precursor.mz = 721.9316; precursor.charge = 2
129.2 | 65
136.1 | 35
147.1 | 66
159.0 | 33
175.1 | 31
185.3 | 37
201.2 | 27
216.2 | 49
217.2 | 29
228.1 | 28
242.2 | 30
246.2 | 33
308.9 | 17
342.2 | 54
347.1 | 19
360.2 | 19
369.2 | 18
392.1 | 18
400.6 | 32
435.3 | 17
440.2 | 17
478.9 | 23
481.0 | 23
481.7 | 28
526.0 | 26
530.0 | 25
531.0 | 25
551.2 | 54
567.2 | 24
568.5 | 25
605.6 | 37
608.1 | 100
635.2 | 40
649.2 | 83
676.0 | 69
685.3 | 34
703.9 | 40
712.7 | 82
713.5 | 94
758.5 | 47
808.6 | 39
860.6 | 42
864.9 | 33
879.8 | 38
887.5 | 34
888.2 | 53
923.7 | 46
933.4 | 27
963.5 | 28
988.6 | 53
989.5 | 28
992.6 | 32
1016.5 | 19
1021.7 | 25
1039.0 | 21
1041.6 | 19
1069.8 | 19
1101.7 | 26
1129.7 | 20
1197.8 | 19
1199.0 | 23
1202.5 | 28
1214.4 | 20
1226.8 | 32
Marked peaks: 608.1 (y10++) | 712.7 (parent-H2O++) | 147.1 (y1) | 129.2 (y1-H2O) | 342.2 (b3) | 988.6 (y8) | 758.5 (y6) | 685.3 (b6) | 887.5 (y7) | 246.2 (y2) | 989.5 (y8 isotope) | 228.1 (y2-H2O) | 201.2 (a2) | 1101.7 (y9) | 1041.6 (a9) | 435.3 (y7-H2O++)
Top hit: IDILTELRDKVK
Assignment confidence: confident
Modifications: none; Calculated monoisotopic mass: 1441.8504 Da; Bonds covered: 7 of 11; Organism: Mus musculus; Precursor neutral mass: 1441.849 Da

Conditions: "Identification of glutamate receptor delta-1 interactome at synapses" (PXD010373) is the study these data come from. The sample was taken from Mus musculus. The sample: strain: Swiss; material: brain synaptic membrane fraction; time: postnatal day 15; extract: immunoprecipitation, on-bead tryptic digest. Digestion was done with trypsin. Mass spectrometer: Orbitrap Fusion Lumos. Fragmentation method: HCD. Fragment tolerance: 0.5 m/z.